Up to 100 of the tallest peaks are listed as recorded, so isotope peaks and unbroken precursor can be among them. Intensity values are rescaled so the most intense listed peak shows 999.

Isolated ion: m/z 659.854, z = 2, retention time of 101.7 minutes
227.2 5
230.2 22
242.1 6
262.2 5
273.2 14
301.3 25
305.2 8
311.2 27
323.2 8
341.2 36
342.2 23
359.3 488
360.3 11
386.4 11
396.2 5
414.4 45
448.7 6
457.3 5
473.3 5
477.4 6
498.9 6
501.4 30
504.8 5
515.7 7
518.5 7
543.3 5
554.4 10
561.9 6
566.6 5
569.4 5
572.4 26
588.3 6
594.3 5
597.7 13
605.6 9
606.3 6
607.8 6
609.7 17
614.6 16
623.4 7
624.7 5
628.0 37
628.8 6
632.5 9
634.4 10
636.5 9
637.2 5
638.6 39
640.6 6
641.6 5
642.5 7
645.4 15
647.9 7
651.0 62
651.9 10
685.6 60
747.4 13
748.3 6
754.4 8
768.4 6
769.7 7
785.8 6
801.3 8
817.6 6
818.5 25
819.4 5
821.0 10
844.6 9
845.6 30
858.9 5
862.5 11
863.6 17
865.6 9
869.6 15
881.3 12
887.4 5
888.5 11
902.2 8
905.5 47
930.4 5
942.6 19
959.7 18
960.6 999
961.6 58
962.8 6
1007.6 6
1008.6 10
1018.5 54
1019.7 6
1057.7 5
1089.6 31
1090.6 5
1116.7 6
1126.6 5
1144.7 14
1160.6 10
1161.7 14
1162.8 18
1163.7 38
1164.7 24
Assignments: 359.3 (y3); 818.5 (y7); 905.5 (y8); 1018.5 (y9); 301.3 (b1); 414.4 (b2); 501.4 (b3); 572.4 (b4); 685.6 (b5); 845.6 (b6); 960.6 (b7); 341.2 (y3-H2O); 651.0 (parent-H2O++); 360.3 (y3 isotope); 819.4 (y7 isotope); 961.6 (b7 isotope); 1019.7 (y9 isotope)
Best hit: [+229.1629]-ALSALC[+57.0215]DPSR (0.99)
Modified residues: a TMT 6/10/11-plex tag on the N-terminus and carbamidomethylation on C6 | Elemental formula: C52[13C]4H96N15[15N]O18S | Explained intensity: 70% | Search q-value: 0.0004 | Observed mass: 1317.693 Da | Residues the ladder does not order: P8-R10

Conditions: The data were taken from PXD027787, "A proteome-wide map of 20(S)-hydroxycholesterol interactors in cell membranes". This sample is of Mus musculus origin. Conditions of this sample: strain: NIH3T3; material: cell lysate; extract: biotinylated 20(S)-hydroxycholesterol probe pulldown; method: TMT10plex labelling, real-time search. For digestion, trypsin was used. Fragmentation technique: CID. Low-resolution MS/MS; allow 0.5 m/z on fragment masses.